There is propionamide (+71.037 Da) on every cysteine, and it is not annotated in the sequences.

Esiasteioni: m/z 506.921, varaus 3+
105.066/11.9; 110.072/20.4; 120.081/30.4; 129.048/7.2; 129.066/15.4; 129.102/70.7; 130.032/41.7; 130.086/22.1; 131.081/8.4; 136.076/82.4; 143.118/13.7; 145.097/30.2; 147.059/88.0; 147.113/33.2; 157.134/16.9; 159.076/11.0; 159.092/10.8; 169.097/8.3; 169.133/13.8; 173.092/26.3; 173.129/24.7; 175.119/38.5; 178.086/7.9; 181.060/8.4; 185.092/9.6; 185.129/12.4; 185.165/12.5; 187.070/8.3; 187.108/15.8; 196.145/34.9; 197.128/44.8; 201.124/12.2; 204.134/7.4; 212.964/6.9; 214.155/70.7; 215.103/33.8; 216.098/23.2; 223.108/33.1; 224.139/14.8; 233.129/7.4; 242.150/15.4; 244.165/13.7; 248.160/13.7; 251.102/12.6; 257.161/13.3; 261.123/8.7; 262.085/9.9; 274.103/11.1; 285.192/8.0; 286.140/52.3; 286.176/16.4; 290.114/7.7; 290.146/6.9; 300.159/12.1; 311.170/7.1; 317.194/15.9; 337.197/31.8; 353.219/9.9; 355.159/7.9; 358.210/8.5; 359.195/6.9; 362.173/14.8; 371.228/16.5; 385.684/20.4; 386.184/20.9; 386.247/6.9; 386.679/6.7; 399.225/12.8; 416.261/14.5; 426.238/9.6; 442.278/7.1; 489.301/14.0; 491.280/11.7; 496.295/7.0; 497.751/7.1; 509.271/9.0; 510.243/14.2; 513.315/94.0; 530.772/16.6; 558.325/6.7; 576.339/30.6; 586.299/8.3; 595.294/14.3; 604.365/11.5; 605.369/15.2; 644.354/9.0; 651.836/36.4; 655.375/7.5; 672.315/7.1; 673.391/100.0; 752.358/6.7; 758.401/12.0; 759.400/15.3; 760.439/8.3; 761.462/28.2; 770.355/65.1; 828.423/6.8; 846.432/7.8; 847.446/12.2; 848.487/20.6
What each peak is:
147.113: y1 +K
248.160: y2 +T
489.301: y4 +LQ
576.339: y5 +S
673.391: y6 +P
337.197: y6++
847.446: y7 +C
215.103: b2 +VD
286.140: b3 +A
399.225: b4 +I
672.315: b7 +SAD
129.102: y1-H2O
130.086: y1-NH3
358.210: y3-H2O
359.195: y3-NH3
558.325: y5-H2O
655.375: y6-H2O
187.108: a2
371.228: a4
274.103: internal-SAD
426.238: internal-PSLQ
Peptide matches:
* VDAISADCPSLQTK 99%
Monoisotopic mass: 1517.7396 Da
Bond coverage: 9 of 13
From protein: medium-chain acyl-CoA ligase (ACSM5, E1BHV3)
Protein positions: 176-189
Observed mass: 1517.741 Da
Residues the ladder does not order: V1-D2, S5-D7, L11-Q12

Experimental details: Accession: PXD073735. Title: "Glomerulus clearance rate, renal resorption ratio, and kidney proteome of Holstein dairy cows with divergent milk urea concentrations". Organism: Bos taurus. Recorded for this sample: strain: German Holstein; material: kidney cortex and medulla; medium: total mixed ration, 15% crude protein. enzyme=trypsin. These spectra were measured on Q Exactive HF.